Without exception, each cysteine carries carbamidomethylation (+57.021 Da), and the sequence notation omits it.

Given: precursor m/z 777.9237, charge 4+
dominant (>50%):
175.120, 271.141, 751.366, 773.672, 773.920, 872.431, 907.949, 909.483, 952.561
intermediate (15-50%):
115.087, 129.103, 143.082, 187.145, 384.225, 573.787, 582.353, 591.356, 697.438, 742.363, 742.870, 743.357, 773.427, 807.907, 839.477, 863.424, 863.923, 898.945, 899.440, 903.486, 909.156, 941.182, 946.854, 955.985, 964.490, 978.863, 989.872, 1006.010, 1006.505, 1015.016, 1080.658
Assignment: AAQILDRALKTLAELPEEYRDFYARR
How sure: secure
Other possibilities: n/a
Modifications: none | Formula: C139H222N40O41 | Calculated mass: 3107.6516 Da | Precursor mass error: +4.5 ppm | Explained intensity: 88% | Cleavages seen: 12 of 25 | From protein: tRNA wybutosine-synthesizing protein 5 (TYW5, A2RUC4) | Position in protein: 275-300 | Species: Homo sapiens | Neutral mass: 3107.666 Da | Residues the ladder does not order: L5-A8, P16-R25
Fragment assignments: 115.087 = a2; 143.082 = b2; 175.120 = y1; 271.141 = b3; 384.225 = b4; 582.353 = b11-H2O++; 591.356 = b11++; 742.363 = y11-H2O++; 742.870 = y11-H2O++ M+1; 751.366 = y11++; 773.427 = prec-H2O++++; 773.672 = prec-NH3++++; 773.920 = prec-NH3++++ M+1; 807.907 = y12++; 839.477 = b8; 863.424 = y13-H2O++; 863.923 = y13-NH3++; 872.431 = y13++; 898.945 = y14-H2O++; 899.440 = y14-NH3++; 907.949 = y14++; 909.156 = y22+++; 909.483 = y22+++ M+1; 946.854 = y23+++; 952.561 = b9; 955.985 = y15-NH3++; 964.490 = y15++; 978.863 = b25+++; 1006.010 = y16-H2O++; 1006.505 = y16-NH3++; 1015.016 = y16++; 1080.658 = b10

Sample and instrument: Species of origin: Homo sapiens. The protease used was trypsin. Fragmented by HCD.